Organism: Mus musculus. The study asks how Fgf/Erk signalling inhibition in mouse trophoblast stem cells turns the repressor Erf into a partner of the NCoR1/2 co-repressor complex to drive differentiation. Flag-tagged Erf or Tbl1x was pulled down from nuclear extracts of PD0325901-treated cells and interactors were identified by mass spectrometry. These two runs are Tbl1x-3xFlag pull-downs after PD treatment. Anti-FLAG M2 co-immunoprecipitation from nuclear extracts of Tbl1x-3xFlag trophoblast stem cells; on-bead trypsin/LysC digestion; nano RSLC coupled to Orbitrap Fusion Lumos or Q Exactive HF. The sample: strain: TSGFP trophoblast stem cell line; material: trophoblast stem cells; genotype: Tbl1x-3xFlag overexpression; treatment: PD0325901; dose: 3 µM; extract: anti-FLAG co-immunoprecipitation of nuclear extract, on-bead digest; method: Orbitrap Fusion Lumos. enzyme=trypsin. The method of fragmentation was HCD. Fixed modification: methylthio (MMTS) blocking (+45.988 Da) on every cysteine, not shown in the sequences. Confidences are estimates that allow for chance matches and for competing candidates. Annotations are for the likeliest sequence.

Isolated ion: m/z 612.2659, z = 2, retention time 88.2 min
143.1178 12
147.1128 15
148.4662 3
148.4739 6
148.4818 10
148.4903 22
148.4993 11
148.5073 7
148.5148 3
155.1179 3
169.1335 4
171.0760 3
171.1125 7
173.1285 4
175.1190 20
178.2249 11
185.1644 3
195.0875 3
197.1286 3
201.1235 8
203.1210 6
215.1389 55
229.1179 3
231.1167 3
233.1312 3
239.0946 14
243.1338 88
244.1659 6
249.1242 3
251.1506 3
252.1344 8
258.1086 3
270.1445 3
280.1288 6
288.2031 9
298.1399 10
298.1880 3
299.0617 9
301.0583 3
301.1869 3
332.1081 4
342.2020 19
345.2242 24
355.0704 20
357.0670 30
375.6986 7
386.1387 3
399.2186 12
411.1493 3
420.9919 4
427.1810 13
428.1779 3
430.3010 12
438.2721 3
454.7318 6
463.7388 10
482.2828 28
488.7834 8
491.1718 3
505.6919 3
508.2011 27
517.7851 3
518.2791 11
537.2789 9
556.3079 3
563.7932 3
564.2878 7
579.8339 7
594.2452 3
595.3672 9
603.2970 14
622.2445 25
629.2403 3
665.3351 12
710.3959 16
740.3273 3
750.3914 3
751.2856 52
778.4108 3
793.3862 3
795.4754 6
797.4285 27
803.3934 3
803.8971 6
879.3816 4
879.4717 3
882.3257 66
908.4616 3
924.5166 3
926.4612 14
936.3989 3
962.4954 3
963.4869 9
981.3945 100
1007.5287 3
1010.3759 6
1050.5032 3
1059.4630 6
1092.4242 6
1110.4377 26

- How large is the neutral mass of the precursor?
  Neutral mass: 1222.517 Da; formula: (m/z − 1.00728) × 2.

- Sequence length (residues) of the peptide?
  10 residues long.

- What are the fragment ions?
  175.1190 = y1; 201.1235 = int EV-CO; 203.1210 = int VM-CO; 215.1389 = a2; 229.1179 = int EV; 231.1167 = int VM; 243.1338 = b2; 342.2020 = b3; 411.1493 = y3; 428.1779 = int ENPS; 491.1718 = y4-NH3; 508.2011 = y4; 622.2445 = y5; 751.2856 = y6; 882.3257 = y7; 981.3945 = y8; 1092.4242 = y9-H2O; 1110.4377 = y9

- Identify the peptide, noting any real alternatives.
  IEVMENPSCR (prob. 99%)

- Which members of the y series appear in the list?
  y1, y3, y4, y5, y6, y7, y8 and y9.

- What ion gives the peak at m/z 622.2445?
  Assignment for m/z 622.2445: y5, i.e. the last 5 residues (NPSCR), charge 1+.

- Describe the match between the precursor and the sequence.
  Computed m/z 612.2645, giving +2.3 ppm error.

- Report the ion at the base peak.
  m/z 981.3945 = y8; the last 8 residues (VMENPSCR), charge 1+.